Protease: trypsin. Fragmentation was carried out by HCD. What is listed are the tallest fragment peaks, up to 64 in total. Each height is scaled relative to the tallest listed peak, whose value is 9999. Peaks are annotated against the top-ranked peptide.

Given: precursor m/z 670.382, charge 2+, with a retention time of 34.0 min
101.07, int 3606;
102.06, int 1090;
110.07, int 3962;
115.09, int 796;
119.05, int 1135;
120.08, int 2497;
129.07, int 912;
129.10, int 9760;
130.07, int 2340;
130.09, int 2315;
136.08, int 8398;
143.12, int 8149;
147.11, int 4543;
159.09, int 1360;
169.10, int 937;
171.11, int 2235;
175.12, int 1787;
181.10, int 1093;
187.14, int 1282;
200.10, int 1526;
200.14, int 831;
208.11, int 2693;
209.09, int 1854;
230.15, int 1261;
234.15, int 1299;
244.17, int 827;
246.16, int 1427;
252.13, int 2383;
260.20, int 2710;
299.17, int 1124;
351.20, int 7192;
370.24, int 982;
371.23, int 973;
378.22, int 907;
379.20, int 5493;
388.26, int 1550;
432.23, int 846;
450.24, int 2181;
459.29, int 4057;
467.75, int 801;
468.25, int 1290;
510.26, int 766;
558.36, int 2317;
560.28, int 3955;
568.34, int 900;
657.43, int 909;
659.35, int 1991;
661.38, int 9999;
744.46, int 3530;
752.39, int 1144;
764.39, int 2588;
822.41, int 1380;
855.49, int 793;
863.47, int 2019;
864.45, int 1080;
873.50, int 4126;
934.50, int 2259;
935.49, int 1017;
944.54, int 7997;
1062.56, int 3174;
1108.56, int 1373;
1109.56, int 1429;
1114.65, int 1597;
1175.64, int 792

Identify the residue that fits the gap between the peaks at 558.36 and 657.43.
The spacing of 99.07 matches valine (V), whose residue mass is 99.07.

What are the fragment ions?
a1: 101.07
immonium E: 102.06
y1-H2O: 129.10
y1-NH3: 130.09
internal-AV-CO: 143.12
y1: 147.11
internal-PA: 169.10
internal-AV: 171.11
internal-AQ: 200.10
b2-H2O: 208.11
b2-NH3: 209.09
y2: 260.20
internal-VAQ: 299.17
y3-H2O: 370.24
y3-NH3: 371.23
b4-H2O: 378.22
b4-NH3: 379.20
y3: 388.26
b5-NH3: 450.24
y4: 459.29
internal-PAVAE: 468.25
y5: 558.36
y6: 657.43
parent-H2O++: 661.38
y7: 744.46
b8-H2O: 764.39
y8-H2O: 855.49
b9-H2O: 863.47
b9-NH3: 864.45
y8: 873.50
b10-H2O: 934.50
b10-NH3: 935.49
y9: 944.54
b11-H2O: 1062.56
y11: 1114.65
b12-H2O: 1175.64

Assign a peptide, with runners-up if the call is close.
1) QPAVAESVVAQIK, high, 99%